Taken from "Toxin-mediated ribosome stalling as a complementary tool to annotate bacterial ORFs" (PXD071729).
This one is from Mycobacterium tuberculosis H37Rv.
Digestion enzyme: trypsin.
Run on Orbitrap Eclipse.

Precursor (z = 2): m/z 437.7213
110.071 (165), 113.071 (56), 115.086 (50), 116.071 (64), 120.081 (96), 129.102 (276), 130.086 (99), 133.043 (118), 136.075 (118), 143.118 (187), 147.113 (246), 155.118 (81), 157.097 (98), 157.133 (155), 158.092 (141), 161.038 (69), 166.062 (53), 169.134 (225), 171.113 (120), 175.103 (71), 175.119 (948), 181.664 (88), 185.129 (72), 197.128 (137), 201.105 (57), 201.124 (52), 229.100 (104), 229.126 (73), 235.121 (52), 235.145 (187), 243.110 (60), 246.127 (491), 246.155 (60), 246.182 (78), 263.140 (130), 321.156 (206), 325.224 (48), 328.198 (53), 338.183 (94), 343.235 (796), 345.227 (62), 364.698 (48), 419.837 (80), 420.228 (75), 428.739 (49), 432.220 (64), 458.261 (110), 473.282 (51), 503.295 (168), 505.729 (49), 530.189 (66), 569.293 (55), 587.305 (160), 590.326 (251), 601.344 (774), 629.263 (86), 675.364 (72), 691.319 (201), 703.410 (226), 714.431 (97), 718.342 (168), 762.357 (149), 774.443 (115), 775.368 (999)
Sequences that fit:
#1 VGMEDPVK (99%)
Chemical formula: C37H63N9O13S
Calculated monoisotopic mass: 873.4266 Da
Cleavages seen: 7 of 7
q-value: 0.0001
Protein's organism: Mycobacterium tuberculosis
Observed mass: 873.428 Da
Explained peaks:
y1: 147.11
y2: 246.18
y3: 343.24
y4: 458.26
y5: 587.31
y6: 718.34
y7: 775.37
b2: 157.10
b6: 629.26
y1-NH3: 130.09
y3-H2O: 325.22
y5-H2O: 569.29
a2: 129.10
Likely interfering peptide: VALSSAAVR (2+, m/z 437.26): b2 171.11, y1 175.12, y3 345.23, y5 503.30, y6 590.33, y7 703.41, y8 774.44